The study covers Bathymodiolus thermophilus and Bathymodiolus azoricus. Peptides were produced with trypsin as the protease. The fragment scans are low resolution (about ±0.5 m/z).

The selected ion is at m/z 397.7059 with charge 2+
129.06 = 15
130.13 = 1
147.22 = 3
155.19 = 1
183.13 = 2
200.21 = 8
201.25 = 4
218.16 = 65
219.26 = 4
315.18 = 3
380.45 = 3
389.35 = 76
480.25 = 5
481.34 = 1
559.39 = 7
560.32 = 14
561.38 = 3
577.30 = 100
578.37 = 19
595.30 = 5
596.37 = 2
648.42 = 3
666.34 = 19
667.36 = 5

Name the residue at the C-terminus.
Lysine, symbol K.

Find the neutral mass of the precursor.
Taking the proton mass 1.00728 off the m/z and then multiplying by 2 gives 793.397 Da.

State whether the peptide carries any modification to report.
None.

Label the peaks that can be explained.
147.22 y1, 218.16 y2, 480.25 y4, 595.30 y5, 666.34 y6, 200.21 b2, 577.30 b5, 129.06 y1-H2O, 183.13 b2-NH3, 559.39 b5-H2O, 560.32 b5-NH3, 481.34 y4 isotope, 561.38 b5-NH3 isotope, 578.37 b5 isotope, 596.37 y5 isotope, 667.36 y6 isotope

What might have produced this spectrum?
* KADFDAK (0.99)

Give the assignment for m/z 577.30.
The signal at m/z 577.30 corresponds to b5, namely the first 5 residues (KADFD), charge 1+.